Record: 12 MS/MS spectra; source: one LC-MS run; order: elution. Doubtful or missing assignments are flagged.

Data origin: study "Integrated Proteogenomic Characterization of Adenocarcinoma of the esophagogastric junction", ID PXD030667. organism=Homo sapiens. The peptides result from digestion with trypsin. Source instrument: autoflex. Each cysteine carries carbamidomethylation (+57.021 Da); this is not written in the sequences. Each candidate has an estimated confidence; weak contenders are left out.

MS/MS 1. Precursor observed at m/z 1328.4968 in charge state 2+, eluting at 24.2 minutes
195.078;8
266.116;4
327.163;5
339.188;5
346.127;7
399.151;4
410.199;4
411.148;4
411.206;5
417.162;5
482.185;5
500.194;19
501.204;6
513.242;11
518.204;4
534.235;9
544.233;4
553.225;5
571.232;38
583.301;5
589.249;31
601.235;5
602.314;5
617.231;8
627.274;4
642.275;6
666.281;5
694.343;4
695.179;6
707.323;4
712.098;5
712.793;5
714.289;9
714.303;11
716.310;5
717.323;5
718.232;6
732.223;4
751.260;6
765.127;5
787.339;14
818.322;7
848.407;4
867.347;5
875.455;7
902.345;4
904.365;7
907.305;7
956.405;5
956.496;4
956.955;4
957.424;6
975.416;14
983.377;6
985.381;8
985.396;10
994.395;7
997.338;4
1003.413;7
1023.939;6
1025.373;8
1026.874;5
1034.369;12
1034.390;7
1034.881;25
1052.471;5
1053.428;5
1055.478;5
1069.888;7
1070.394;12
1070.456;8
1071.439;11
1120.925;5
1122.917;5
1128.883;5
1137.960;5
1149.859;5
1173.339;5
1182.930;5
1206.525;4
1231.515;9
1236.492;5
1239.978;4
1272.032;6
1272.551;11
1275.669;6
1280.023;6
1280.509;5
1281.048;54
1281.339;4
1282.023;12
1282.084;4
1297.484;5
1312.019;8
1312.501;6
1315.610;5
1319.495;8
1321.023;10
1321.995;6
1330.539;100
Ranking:
  DETATAPAS(+79.97)PTTDSCDGNASDSSYR | 55%
  DETATAPASPTTDS(+79.97)CDGNASDSSYR | 20%
  DETATAPASPTT(+79.97)DSCDGNASDSSYR | 10%
  something else | 15%
Localization is not certain.
Fragment assignments, assuming the first: 346.127 (b3) | 399.151 (b4-H2O) | 417.162 (b4) | 500.194 (b5-H2O) | 518.204 (b5) | 571.232 (b6-H2O) | 589.249 (b6) | 627.274 (y5) | 714.303 (y6) | 818.322 (y15²⁺) | 956.405 (y9) | 985.396 (y19-H3PO4²⁺) | 1025.373 (y19-H2O²⁺) | 1034.390 (y19²⁺) | 1053.428 (y10-H2O) | 1069.888 (y20²⁺) | 1070.394 (y20²⁺ iso1) | 1071.439 (y10) | 1319.495 (precursor-H2O²⁺)

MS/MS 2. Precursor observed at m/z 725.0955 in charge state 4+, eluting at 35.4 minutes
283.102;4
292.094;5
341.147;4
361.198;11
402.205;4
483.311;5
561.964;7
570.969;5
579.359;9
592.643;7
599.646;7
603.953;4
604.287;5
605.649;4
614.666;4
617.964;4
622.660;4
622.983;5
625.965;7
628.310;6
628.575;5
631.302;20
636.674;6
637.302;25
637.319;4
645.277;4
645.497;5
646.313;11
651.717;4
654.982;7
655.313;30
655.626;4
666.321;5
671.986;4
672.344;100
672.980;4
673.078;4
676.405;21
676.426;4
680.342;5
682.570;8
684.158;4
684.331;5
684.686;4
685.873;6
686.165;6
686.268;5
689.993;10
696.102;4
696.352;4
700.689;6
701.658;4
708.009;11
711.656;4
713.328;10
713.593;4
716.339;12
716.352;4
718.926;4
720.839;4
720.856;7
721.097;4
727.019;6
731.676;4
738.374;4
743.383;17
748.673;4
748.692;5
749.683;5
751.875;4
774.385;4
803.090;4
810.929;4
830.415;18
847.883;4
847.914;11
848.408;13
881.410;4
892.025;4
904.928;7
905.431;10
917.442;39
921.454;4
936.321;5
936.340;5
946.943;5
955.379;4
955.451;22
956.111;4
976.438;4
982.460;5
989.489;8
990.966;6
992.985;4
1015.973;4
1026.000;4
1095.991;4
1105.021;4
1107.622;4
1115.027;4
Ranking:
  SSSPALKPKPNPPS(+79.97)PENTASSAPVDWR | 60%
  SSS(+79.97)PALKPKPNPPSPENTASSAPVDWR | 20%
  SS(+79.97)SPALKPKPNPPSPENTASSAPVDWR | 5%
  something else | 15%
Localization is not certain.
Fragment assignments, assuming the first: 341.147 (b4-H2O) | 361.198 (y2) | 637.302 (b18³⁺) | 655.313 (y5-NH3) | 672.344 (y5) | 685.873 (b14-H3PO4²⁺) | 689.993 (b20³⁺) | 720.839 (precursor-NH3⁴⁺) | 743.383 (y6) | 774.385 (b15-H2O²⁺) | 830.415 (y7) | 847.914 (b16²⁺) | 848.408 (b16²⁺ iso1) | 904.928 (b17²⁺) | 905.431 (b17²⁺ iso1) | 917.442 (y8) | 946.943 (b18-NH3²⁺) | 955.451 (b18²⁺) | 982.460 (b19-NH3²⁺) | 990.966 (b19²⁺) | 1105.021 (b22-NH3²⁺) | 1107.622 (b11)

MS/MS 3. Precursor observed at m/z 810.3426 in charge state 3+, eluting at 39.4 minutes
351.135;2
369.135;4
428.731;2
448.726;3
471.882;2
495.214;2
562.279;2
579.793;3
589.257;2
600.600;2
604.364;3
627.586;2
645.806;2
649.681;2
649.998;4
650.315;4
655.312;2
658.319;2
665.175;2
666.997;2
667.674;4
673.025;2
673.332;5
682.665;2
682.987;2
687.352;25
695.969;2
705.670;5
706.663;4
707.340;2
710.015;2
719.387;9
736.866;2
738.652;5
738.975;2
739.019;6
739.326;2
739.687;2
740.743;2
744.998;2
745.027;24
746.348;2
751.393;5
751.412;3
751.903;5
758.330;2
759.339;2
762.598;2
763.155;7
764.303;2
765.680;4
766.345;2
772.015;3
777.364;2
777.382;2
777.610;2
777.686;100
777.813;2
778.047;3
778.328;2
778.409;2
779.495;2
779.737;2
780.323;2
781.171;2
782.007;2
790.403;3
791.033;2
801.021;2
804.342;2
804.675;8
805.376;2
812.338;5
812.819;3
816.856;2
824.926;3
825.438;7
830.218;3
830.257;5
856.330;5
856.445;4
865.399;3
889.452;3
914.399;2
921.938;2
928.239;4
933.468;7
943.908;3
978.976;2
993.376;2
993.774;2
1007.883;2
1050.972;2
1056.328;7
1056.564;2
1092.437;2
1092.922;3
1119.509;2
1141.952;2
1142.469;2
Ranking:
  S(+79.97)ES(+79.97)TSEFKPGYSLHDTSVAVK | 45%
  S(+79.97)EST(+79.97)SEFKPGYSLHDTSVAVK | 20%
  S(+79.97)ESTS(+79.97)EFKPGYSLHDTSVAVK | 15%
  SES(+79.97)TS(+79.97)EFKPGYSLHDTSVAVK | 10%
Localization is not certain.
Fragment assignments, assuming the first: 428.731 (y8²⁺) | 604.364 (y6) | 687.352 (y13²⁺) | 719.387 (y7) | 751.412 (y14²⁺) | 763.155 (b6-H2O) | 777.686 (precursor-H3PO4³⁺) | 781.171 (b6) | 804.342 (precursor-H2O³⁺) | 804.675 (precursor-NH3³⁺) | 824.926 (y15²⁺) | 830.257 (b7-H3PO4) | 856.445 (y8) | 889.452 (y16²⁺) | 928.239 (b7) | 1056.328 (b8) | 1056.564 (y10) | 1092.437 (b19²⁺) | 1141.952 (b20²⁺)

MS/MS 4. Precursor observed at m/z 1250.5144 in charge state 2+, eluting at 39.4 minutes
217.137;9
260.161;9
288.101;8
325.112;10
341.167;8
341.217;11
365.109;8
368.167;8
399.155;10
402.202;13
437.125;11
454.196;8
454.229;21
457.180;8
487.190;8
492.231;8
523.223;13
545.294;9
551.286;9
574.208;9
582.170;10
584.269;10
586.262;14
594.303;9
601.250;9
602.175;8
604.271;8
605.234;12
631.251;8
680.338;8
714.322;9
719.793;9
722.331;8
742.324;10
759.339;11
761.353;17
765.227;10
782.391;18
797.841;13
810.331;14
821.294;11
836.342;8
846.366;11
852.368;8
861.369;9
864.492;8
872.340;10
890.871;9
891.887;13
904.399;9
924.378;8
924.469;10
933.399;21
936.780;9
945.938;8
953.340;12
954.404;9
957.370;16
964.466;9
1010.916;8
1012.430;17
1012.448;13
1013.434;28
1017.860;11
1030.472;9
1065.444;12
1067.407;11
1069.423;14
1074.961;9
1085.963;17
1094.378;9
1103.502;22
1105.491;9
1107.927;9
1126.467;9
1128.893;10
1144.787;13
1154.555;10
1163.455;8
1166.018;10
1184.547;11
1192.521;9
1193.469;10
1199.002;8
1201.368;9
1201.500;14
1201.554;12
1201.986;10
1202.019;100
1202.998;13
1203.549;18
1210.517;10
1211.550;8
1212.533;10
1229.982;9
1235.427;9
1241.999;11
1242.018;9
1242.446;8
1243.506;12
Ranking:
  SYIGSNHSSLGSMS(+79.97)PSNMEGYSK | 60%
  SYIGSNHSSLGS(+79.97)MSPSNMEGYSK | 25%
Localization is not certain.
Fragment assignments, assuming the first: 454.229 (y4) | 604.271 (b6-H2O) | 714.322 (y6) | 742.324 (b7-NH3) | 759.339 (b7) | 810.331 (y7-H2O) | 846.366 (b8) | 890.871 (y17-H3PO4²⁺) | 933.399 (b9) | 1012.448 (y9) | 1103.502 (b11) | 1201.500 (precursor-H3PO4²⁺) | 1241.999 (precursor-NH3²⁺)

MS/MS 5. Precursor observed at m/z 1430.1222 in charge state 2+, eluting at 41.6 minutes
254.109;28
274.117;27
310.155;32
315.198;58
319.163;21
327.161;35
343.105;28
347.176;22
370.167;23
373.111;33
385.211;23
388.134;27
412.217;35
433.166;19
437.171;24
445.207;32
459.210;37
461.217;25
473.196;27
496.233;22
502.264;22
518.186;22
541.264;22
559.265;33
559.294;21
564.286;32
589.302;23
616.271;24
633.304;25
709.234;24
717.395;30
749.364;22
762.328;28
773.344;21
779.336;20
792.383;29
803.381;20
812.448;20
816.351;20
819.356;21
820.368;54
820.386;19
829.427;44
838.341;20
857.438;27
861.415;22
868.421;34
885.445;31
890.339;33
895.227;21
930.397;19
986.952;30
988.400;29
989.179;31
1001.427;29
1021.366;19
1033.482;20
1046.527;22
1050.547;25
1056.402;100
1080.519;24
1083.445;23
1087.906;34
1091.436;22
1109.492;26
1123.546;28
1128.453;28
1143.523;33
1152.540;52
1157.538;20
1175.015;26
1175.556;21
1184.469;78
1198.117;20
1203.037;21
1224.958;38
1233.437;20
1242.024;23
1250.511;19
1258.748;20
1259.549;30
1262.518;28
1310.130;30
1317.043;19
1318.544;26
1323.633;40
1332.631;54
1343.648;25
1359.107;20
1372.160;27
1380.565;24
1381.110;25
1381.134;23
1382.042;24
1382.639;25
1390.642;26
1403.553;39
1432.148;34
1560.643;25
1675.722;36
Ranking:
  KPWTCFPKPSNS(+79.97)QPTS(+79.97)PSLEDPAK | 25%
  KPWTCFPKPSNS(+79.97)QPTSPS(+79.97)LEDPAK | 15%
  KPWTCFPKPSNS(+79.97)QPT(+79.97)SPSLEDPAK | 5%
  something else | 55%
Localization is not certain.
Fragment assignments, assuming the first: 315.198 (y3) | 412.217 (y4-H2O) | 541.264 (y5-H2O) | 559.265 (y5) | 792.383 (a6) | 820.386 (b6) | 1123.546 (y11-H3PO4) | 1343.648 (b11) | 1381.134 (precursor-H3PO4²⁺)

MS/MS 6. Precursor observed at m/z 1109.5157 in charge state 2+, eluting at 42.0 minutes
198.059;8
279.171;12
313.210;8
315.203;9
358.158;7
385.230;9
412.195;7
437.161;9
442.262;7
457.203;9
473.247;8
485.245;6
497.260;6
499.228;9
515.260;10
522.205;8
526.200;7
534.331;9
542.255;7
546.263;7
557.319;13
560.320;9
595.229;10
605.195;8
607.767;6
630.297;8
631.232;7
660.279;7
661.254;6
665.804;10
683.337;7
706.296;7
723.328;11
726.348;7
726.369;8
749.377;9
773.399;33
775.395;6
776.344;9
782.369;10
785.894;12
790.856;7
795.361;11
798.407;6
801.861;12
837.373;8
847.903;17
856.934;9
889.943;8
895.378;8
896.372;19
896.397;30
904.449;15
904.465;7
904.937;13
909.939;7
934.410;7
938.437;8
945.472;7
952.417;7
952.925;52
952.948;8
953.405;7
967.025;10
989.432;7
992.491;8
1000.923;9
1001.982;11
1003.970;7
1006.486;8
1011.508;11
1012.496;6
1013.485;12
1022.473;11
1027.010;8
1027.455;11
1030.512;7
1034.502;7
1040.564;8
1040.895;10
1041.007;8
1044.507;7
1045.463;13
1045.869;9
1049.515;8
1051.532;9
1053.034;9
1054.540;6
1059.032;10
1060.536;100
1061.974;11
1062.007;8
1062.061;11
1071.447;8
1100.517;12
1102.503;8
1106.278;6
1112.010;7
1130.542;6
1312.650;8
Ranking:
  RRS(+79.97)DSTLFSTVDTDEIPAK | 55%
  RRSDS(+79.97)TLFSTVDTDEIPAK | 25%
  RRSDST(+79.97)LFSTVDTDEIPAK | 5%
Localization is not certain.
Fragment assignments, assuming the first: 313.210 (b2) | 315.203 (y3) | 358.158 (internal DEI) | 485.245 (y9-H2O²⁺) | 497.260 (b4-H3PO4) | 557.319 (y5) | 595.229 (b4) | 607.767 (b10-NH3²⁺) | 665.804 (b11²⁺) | 723.328 (b12²⁺) | 773.399 (y7) | 782.369 (b14-H3PO4²⁺) | 798.407 (b7-H3PO4) | 896.397 (b7) | 904.449 (y17-H3PO4²⁺) | 945.472 (b8-H3PO4) | 952.417 (b16²⁺) | 953.405 (y17²⁺) | 1022.473 (y18-H2O²⁺) | 1027.455 (b18-H2O²⁺) | 1060.536 (precursor-H3PO4²⁺) | 1100.517 (precursor-H2O²⁺)

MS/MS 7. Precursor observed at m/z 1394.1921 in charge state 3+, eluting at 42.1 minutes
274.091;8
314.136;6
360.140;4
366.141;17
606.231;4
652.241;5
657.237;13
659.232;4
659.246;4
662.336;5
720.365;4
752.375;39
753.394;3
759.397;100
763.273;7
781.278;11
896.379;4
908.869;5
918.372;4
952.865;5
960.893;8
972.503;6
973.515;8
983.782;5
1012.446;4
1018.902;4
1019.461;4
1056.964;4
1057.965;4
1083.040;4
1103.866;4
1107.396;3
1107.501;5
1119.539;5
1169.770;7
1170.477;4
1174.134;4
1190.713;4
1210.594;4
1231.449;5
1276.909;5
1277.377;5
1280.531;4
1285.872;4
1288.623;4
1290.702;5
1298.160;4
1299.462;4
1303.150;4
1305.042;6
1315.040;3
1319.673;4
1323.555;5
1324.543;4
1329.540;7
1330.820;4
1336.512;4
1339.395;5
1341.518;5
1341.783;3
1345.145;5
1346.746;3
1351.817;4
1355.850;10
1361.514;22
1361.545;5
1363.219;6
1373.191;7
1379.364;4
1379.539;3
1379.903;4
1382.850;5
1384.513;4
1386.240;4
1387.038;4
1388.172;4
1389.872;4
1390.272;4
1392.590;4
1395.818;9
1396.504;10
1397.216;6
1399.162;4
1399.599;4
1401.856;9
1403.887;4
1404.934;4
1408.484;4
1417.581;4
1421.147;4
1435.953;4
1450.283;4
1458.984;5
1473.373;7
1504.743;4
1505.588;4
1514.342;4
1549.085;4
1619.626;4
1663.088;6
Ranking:
  EETEYEYS(+79.97)GSEEEDDS(+79.97)HGEEGEPSSIM(+15.99)NVPGESTLR | 25%
  EETEYEYS(+79.97)GS(+79.97)EEEDDSHGEEGEPSSIM(+15.99)NVPGESTLR | 20%
  EETEYEYSGS(+79.97)EEEDDS(+79.97)HGEEGEPSSIM(+15.99)NVPGESTLR | 20%
  EETEYEY(+79.97)SGSEEEDDS(+79.97)HGEEGEPSSIM(+15.99)NVPGESTLR | 10%
  something else | 25%
Localization is not certain.
Fragment assignments, assuming the first: 360.140 (b3) | 652.241 (b5) | 662.336 (y6) | 752.375 (y14²⁺) | 759.397 (y7) | 763.273 (b6-H2O) | 781.278 (b6) | 972.503 (y9) | 1119.539 (y10) | 1319.673 (y12) | 1339.395 (b22²⁺) | 1361.545 (precursor-H3PO4³⁺) | 1388.172 (precursor-H2O³⁺)

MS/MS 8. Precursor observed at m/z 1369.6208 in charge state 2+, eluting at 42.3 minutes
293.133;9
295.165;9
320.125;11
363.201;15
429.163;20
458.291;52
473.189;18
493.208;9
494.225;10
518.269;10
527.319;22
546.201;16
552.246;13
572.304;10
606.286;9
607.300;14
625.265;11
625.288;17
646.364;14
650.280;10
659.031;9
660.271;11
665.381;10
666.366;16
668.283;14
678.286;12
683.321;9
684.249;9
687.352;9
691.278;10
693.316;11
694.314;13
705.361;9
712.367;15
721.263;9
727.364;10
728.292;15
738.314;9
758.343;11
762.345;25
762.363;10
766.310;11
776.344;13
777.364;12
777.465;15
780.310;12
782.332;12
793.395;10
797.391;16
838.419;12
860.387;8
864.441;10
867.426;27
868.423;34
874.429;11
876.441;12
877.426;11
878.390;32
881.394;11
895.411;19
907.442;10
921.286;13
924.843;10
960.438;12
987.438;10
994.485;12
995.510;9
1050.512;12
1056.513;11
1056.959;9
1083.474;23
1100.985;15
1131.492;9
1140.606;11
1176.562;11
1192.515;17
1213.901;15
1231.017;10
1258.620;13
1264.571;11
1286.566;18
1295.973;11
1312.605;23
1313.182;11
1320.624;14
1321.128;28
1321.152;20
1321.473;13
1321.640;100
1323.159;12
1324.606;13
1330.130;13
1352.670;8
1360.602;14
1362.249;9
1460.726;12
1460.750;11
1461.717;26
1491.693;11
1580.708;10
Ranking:
  TTSSYQNLVWSDHSQELHS(+79.97)PTLK | 90%
Fragment assignments: 458.291 (y4) | 527.319 (y5-H3PO4) | 625.288 (y5) | 650.280 (b6-H2O) | 668.283 (b6) | 687.352 (y12-H3PO4²⁺) | 762.363 (y6) | 777.465 (y7-H3PO4) | 782.332 (b7) | 878.390 (b8-NH3) | 895.411 (b8) | 987.438 (y8-NH3) | 994.485 (b9) | 1231.017 (b21-H2O²⁺) | 1320.624 (precursor-H3PO4²⁺) | 1321.128 (precursor-H3PO4²⁺ iso1) | 1360.602 (precursor-H2O²⁺) | 1460.726 (y13-H3PO4)

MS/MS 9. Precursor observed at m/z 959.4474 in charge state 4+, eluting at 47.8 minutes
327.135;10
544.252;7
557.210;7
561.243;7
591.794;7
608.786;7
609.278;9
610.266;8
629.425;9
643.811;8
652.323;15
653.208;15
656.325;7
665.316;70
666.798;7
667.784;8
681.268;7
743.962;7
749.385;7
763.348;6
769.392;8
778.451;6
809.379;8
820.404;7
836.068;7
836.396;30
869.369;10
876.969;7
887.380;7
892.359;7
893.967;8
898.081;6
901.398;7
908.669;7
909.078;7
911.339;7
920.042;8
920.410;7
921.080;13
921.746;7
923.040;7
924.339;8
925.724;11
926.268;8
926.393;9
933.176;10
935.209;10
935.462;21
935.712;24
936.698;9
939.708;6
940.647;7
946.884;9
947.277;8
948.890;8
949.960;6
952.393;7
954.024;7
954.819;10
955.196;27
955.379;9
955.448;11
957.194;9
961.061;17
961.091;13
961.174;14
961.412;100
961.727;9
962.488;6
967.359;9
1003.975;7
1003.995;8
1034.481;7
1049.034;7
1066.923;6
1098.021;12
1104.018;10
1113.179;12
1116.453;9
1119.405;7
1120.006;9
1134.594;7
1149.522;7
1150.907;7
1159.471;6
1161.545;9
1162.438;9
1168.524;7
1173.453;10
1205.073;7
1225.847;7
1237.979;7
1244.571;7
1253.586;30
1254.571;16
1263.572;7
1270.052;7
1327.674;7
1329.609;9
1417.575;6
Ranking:
  KHNLFEDNM(+15.99)ALPSESVSSLTDLKPPTGSNQAS(+79.97)PAR | 40%
  KHNLFEDNM(+15.99)ALPSESVSS(+79.97)LTDLKPPTGSNQASPAR | 5%
  KHNLFEDNM(+15.99)ALPSESVS(+79.97)SLTDLKPPTGSNQASPAR | 5%
  something else | 50%
Localization is not certain.
Fragment assignments, assuming the first: 608.786 (b10²⁺) | 665.316 (b11²⁺) | 769.392 (b6) | 836.068 (y24³⁺) | 892.359 (y8-H2O) | 955.196 (precursor-NH3⁴⁺) | 955.448 (precursor-NH3⁴⁺ iso1) | 1003.975 (y19²⁺) | 1161.545 (y22²⁺) | 1205.073 (y23²⁺) | 1244.571 (y24-H2O²⁺) | 1253.586 (y24²⁺) | 1329.609 (b11)

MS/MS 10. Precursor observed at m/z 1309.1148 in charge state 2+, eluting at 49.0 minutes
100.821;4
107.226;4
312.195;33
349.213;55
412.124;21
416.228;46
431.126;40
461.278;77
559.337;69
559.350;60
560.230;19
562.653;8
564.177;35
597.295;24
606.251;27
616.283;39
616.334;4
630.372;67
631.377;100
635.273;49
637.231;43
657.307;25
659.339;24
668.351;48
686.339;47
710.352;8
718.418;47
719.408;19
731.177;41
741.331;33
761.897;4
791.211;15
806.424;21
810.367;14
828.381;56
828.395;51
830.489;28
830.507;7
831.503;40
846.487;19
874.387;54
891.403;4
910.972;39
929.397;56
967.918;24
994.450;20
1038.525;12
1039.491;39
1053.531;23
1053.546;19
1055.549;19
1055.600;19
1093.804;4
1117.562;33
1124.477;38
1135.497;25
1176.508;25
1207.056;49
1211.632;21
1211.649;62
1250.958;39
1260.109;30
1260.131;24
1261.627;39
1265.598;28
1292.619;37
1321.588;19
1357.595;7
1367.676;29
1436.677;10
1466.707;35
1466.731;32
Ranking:
  T(+79.97)GQAGSLSGSPKPFS(+79.97)PQLSAPITTK | 65%
  TGQAGSLSGS(+79.97)PKPFS(+79.97)PQLSAPITTK | 15%
  TGQAGS(+79.97)LSGSPKPFS(+79.97)PQLSAPITTK | 5%
  something else | 15%
Localization is not certain.
Fragment assignments, assuming the first: 312.195 (internal PIT) | 349.213 (y3) | 412.124 (internal PFS(+79.97)) | 559.350 (y5) | 564.177 (b6-H2O) | 597.295 (b7-H3PO4) | 616.283 (b13-NH3²⁺) | 630.372 (y6) | 828.381 (b10-H3PO4) | 830.489 (y8) | 994.450 (b19²⁺) | 1053.531 (b12-H3PO4) | 1055.600 (y10) | 1117.562 (y22-NH3²⁺) | 1260.131 (precursor-H3PO4²⁺) | 1466.731 (y13)

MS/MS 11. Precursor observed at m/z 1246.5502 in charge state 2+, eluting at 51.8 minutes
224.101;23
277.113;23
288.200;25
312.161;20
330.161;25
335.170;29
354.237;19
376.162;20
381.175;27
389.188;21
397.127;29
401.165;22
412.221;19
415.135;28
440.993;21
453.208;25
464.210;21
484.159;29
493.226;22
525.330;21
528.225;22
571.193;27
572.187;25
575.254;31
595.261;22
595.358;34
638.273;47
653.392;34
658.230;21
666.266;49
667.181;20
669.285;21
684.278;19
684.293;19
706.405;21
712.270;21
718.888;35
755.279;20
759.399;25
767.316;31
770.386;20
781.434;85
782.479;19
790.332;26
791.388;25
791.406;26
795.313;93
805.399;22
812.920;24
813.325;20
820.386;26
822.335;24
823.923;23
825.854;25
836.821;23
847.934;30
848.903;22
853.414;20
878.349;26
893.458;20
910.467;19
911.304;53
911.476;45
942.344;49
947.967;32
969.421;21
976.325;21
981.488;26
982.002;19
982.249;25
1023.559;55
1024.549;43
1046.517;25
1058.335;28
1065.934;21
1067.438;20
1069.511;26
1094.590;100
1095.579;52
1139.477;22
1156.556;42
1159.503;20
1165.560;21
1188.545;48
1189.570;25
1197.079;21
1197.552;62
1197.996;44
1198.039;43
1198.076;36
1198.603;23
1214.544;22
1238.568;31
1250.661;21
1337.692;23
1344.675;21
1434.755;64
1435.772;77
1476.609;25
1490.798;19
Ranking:
  (-17.03)-QESS(+79.97)SSLEM(+15.99)PSGVALEEGAHVLR | 35%
  (-17.03)-QESSS(+79.97)SLEM(+15.99)PSGVALEEGAHVLR | 25%
  (-17.03)-QES(+79.97)SSSLEM(+15.99)PSGVALEEGAHVLR | 20%
  (-17.03)-QESSSS(+79.97)LEM(+15.99)PSGVALEEGAHVLR | 15%
Localization is not certain.
Fragment assignments, assuming the first: 288.200 (y2) | 412.221 (internal PSGVA) | 484.159 (b5-H3PO4) | 571.193 (b6-H3PO4) | 595.358 (y5) | 684.278 (b7-H3PO4) | 759.399 (y15-CH4SO²⁺) | 781.434 (y7) | 791.406 (y15²⁺) | 813.325 (b8-H3PO4) | 893.458 (y8-NH3) | 910.467 (y8) | 911.304 (b8) | 1023.559 (y9) | 1058.335 (b9) | 1094.590 (y10) | 1159.503 (b22²⁺) | 1197.552 (precursor-H3PO4²⁺) | 1214.544 (precursor-CH4SO²⁺) | 1250.661 (y12) | 1337.692 (y13) | 1434.755 (y14)

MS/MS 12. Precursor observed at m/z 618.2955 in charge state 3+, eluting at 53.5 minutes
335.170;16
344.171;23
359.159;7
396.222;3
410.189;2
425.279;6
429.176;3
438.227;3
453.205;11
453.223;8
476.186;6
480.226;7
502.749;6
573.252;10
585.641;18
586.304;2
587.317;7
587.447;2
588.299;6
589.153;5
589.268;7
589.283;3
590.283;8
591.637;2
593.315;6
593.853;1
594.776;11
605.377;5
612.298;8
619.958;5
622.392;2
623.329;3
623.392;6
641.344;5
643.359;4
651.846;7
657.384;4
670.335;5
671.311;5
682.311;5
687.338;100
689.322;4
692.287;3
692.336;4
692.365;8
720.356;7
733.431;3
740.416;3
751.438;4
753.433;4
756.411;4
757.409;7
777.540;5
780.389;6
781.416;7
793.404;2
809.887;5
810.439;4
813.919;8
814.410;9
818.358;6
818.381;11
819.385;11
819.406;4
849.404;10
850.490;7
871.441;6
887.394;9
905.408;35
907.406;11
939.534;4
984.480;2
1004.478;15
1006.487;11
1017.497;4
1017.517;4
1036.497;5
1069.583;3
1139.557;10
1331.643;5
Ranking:
  KS(+79.97)PTLLEVSMPHFMR | 95%
  KSPT(+79.97)LLEVSMPHFMR | 5%
Localization is not certain.
Fragment assignments, assuming the first: 344.171 (y5²⁺) | 396.222 (b4-H3PO4) | 453.205 (y7²⁺) | 453.223 (y3) | 476.186 (b4-H2O) | 502.749 (y8²⁺) | 573.252 (y4-NH3) | 585.641 (precursor-H3PO4³⁺) | 589.268 (b5-H2O) | 590.283 (y4) | 612.298 (precursor-H2O³⁺) | 622.392 (b6-H3PO4) | 651.846 (b12-H3PO4²⁺) | 687.338 (y5) | 692.365 (a6) | 720.356 (b6) | 751.438 (b7-H3PO4) | 813.919 (y14-H3PO4²⁺) | 818.381 (y6) | 819.385 (y6 iso1) | 849.404 (b7) | 850.490 (b8-H3PO4) | 887.394 (y7-H2O) | 905.408 (y7) | 1004.478 (y8) | 1017.497 (b9-H2O)